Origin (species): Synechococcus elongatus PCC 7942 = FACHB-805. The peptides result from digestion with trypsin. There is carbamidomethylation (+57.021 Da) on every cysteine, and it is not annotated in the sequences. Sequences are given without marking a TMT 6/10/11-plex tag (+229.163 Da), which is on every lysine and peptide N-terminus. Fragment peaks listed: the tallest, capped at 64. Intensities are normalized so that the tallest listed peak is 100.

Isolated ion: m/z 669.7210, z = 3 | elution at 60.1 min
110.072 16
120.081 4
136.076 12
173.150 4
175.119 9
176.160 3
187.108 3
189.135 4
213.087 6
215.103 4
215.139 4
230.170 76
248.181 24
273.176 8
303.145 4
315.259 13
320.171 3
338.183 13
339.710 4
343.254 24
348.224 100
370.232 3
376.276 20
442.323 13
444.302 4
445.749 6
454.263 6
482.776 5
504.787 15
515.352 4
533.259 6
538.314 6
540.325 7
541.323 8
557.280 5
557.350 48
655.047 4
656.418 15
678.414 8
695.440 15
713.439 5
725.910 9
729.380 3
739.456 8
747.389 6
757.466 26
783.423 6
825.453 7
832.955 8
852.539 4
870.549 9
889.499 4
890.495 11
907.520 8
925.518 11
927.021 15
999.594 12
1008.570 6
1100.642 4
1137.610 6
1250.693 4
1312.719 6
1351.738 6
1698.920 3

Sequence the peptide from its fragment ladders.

Precursor m/z = 669.7210, charge = 3+, neutral mass = 2006.141 Da.

y series, C-terminal end first, starting from the mass of water plus a proton (19.018):
y1 376.276: +357.258 = K(+229.16)
y3 695.440: +319.164 = possibly R + Y (order not shown)
y5 907.520: +212.080 = possibly D + P (order not shown)
y6 1008.570: +101.050 = T
y7 1137.610: +129.040 = E
y8 1250.693: +113.083 = L/I
y9 1351.738: +101.045 = T
Spacing between the final y ion and MH+: 655.41 = a gap, left open

b series, reading in from the N-terminus, initial value a proton (1.007):
b1 343.254: +342.247 = L/I with the terminal +229.16
b2 442.323: +99.069 = V
b3 557.350: +115.027 = D
b4 656.418: +99.068 = V
b5 757.466: +101.048 = T
b6 870.549: +113.083 = L/I
b7 999.594: +129.045 = E
b8 1100.642: +101.048 = T
b10 1312.719: +212.077 = possibly D + P (order not shown)
Taking water and the last b ion from MH+ leaves 676.42 = a gap, left open

Sequence with mass gaps: LVDVTLET{212.077}{319.164}K. L = Leu or Ile.

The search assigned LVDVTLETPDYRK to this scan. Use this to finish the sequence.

PD weighs 212.080, for the gap of 212.077.
YR weighs 319.164, for the gap of 319.164.
The peptide's calculated mass is 2006.145 Da.

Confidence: firm, 99%
Assignments: {"348.224": "y3++", "230.170": "tag ion", "557.350": "b3", "757.466": "b5", "343.254": "b1", "376.276": "y1", "656.418": "b4", "504.787": "y6++", "695.440": "y3", "315.259": "a1", "442.323": "b2", "999.594": "b7", "136.076": "immonium Y", "890.495": "y5-NH3", "870.549": "b6", "725.910": "y10++", "832.955": "y12++", "907.520": "y5", "678.414": "y3-NH3", "739.456": "b5-H2O", "1312.719": "b10", "1351.738": "y9", "445.749": "y5-NH3++", "783.423": "y11++", "1137.610": "y7", "454.263": "y5++", "213.087": "PD internal", "1008.570": "y6", "1250.693": "y8", "1100.642": "b8", "515.352": "y2-NH3", "215.103": "VD internal", "339.710": "y3-NH3++", "852.539": "b6-H2O", "215.139": "TL internal", "187.108": "VD-CO internal", "320.171": "YR internal"}